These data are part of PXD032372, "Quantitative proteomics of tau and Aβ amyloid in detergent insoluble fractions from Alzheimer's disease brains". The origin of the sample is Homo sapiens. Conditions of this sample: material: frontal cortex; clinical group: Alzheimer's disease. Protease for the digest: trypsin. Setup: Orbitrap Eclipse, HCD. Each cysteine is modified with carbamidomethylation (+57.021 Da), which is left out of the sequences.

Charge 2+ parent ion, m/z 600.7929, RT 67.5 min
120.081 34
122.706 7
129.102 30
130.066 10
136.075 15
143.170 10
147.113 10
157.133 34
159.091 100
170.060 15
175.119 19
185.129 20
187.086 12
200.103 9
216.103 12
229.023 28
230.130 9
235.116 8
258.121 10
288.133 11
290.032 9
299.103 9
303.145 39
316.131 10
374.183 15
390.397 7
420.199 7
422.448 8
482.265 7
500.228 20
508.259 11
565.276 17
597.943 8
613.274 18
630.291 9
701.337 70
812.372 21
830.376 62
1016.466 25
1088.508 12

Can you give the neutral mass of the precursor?
Mass (neutral) 1199.571 Da, computed as (m/z − 1.00728) × 2.

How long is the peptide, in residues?
Length: 10 residues.

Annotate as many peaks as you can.
y2 +HF (303.145), y3 +A (374.183), y6 +AQQ (701.337), y7 +E (830.376), y8 +W (1016.466), b2 +LA (185.129), y5-NH3 (613.274), y7-H2O (812.372), a2 (157.133), AQ internal (200.103), AW-CO internal (230.130), AW internal (258.121), WE-CO internal (288.133), WE internal (316.131), imm. F (120.081), imm. W (159.091)

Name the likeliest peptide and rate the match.
LAWEAQQAHF
Reliability: 99%
Alternative assignments: none in contention

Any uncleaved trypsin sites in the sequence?
There are none.

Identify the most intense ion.
At m/z 159.091 the ion is imm. W, which denotes the immonium ion of tryptophan.

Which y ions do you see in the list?
y2, y3, y6, y7 and y8.

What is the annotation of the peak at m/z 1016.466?
The signal at m/z 1016.466 is annotated y8: the last 8 residues (WEAQQAHF), charge 1+.